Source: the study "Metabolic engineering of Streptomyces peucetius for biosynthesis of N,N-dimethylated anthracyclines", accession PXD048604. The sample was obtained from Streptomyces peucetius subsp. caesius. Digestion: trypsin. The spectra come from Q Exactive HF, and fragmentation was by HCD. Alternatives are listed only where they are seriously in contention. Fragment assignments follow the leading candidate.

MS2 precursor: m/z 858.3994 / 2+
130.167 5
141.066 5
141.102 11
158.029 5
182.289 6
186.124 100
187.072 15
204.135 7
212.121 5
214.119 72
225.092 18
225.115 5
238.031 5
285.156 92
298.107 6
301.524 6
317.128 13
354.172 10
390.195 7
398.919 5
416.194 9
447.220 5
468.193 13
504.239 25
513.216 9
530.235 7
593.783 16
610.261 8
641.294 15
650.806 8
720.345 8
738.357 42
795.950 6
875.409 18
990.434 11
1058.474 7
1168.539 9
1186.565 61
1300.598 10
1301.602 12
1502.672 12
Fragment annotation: 186.124 a2, 285.156 b3, 214.119 b2, 1186.565 y12, 738.357 y8, 504.239 y6, 875.409 y9, 593.783 y12^2+, 641.294 y7, 187.072 internal GE, 317.128 internal AMN, 1301.602 y13 13C, 1502.672 y15, 990.434 y10, 1300.598 y13, 513.216 b5-17, 1168.539 y12-18, 416.194 b4, 610.261 b6-17, 720.345 y8-18, 650.806 y13^2+, 1058.474 b10-17, 390.195 y4, 204.135 y2, 530.235 b5, 447.220 y5
Best hit: (+57.02)-GVAMNPVDHPHGGGEGK, medium